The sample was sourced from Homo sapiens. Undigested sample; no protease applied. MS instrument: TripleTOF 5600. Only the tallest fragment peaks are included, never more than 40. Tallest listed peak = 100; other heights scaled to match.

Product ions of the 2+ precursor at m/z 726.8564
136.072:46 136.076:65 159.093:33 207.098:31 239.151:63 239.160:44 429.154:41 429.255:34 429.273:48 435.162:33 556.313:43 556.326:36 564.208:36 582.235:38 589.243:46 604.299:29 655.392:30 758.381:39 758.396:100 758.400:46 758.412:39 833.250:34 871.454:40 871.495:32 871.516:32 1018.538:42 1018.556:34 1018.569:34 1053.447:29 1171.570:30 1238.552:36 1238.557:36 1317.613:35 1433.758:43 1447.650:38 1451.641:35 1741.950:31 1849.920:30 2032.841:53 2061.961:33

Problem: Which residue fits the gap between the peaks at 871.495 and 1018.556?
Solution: The spacing comes out at 147.061. That corresponds to phenylalanine (F), residue mass 147.068.

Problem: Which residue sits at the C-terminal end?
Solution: The residue is valine (V).

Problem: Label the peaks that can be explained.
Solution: 556.326 = y5, 655.392 = y6 +V, 758.396 = y7 +C, 871.495 = y8 +I, 1018.556 = y9 +F, 435.162 = b4, 582.235 = b5 +F, 1238.557 = b11, 564.208 = b5-H2O, 1317.613 = b12-H2O

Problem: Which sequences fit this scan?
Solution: SDMTFICVARNPV, 99%

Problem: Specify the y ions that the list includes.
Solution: y5, y6, y7, y8 and y9.

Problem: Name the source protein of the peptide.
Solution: SLAM family member 7 (SLAMF7, Q9NQ25), residues 189 to 201.

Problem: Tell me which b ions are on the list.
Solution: b4, b5 and b11.